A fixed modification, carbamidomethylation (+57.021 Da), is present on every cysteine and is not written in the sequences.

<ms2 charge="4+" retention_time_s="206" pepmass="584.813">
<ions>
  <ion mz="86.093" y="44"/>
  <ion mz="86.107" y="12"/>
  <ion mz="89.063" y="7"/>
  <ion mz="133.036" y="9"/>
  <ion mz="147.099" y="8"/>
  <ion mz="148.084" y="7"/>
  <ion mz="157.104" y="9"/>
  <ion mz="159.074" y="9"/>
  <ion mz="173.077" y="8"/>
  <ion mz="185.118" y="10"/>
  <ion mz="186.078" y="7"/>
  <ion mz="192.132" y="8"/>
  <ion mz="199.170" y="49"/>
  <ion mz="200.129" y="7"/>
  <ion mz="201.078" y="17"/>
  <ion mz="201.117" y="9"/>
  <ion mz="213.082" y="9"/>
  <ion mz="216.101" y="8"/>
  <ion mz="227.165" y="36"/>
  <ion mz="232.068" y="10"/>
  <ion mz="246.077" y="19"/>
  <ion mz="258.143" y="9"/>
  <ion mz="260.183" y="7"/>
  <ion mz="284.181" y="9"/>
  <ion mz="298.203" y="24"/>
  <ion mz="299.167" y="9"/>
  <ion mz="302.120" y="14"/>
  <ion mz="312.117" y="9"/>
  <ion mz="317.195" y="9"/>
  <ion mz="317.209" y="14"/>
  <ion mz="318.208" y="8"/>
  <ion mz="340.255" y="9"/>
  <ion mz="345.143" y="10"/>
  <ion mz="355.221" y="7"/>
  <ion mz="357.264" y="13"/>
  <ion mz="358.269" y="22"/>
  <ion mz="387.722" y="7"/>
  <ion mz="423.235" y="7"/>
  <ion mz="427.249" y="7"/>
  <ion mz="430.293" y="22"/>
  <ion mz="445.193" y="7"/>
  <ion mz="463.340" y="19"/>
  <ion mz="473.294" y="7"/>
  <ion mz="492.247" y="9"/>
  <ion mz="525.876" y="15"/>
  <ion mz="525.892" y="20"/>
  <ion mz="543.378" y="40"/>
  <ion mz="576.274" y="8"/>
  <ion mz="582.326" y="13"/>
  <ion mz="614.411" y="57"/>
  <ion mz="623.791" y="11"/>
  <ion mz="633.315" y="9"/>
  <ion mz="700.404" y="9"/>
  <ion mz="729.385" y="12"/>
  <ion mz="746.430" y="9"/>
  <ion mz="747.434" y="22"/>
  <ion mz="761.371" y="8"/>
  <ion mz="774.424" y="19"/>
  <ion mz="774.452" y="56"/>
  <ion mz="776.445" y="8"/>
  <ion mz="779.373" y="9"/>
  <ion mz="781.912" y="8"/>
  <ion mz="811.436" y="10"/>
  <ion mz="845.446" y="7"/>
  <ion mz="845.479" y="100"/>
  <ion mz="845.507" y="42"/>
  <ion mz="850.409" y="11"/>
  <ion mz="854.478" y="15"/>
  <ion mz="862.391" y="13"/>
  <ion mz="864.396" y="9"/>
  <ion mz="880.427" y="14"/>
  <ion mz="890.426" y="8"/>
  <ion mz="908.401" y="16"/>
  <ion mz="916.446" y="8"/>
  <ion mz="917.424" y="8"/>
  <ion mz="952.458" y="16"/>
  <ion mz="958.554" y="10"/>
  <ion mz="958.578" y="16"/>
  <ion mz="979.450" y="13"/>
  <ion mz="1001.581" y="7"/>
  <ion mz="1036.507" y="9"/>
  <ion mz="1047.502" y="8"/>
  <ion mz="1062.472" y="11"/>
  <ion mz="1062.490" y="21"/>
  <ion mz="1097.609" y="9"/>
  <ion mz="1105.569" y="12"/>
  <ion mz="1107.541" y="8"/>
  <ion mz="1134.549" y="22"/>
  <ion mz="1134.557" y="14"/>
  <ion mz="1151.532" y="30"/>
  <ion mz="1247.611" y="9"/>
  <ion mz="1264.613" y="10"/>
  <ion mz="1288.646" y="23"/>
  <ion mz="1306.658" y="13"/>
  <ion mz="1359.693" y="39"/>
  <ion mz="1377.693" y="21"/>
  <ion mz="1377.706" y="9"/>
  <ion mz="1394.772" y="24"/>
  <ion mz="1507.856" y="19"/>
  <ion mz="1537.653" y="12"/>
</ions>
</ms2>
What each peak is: 260.183 -> y2+ +LK; 317.209 -> y3+ +G; 430.293 -> y4+ +L; 543.378 -> y5+ +L; 614.411 -> y6+ +A; 774.452 -> y7+ +C; 387.722 -> y7++; 845.479 -> y8+ +A; 423.235 -> y8++; 958.578 -> y9+ +I; 227.165 -> b2+ +II; 298.203 -> b3+ +A; 427.249 -> b4+ +E; 1134.557 -> b12+; 1306.658 -> b14+ +AT; 1377.706 -> b15+ +A; 1288.646 -> b14-H2O+; 1359.693 -> b15-H2O+; 199.170 -> a2+; 86.093 -> Imm-L/I
Ranked matches:
1) IIAETGAGQHGVATAIACALLGLK selected as M+1 0.85
Modifications: only the fixed ones
Chemical formula: C102H175N29O31S
Calculated monoisotopic mass: 2334.2730 Da
Bonds covered: 13 of 23
Species: Helicobacter pylori
Order not shown by the fragments: T5-V12, A13-T14, L23-K24

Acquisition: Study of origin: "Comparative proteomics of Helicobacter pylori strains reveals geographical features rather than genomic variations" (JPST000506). Experimental condition: organism: Helicobacter pylori. enzyme=trypsin.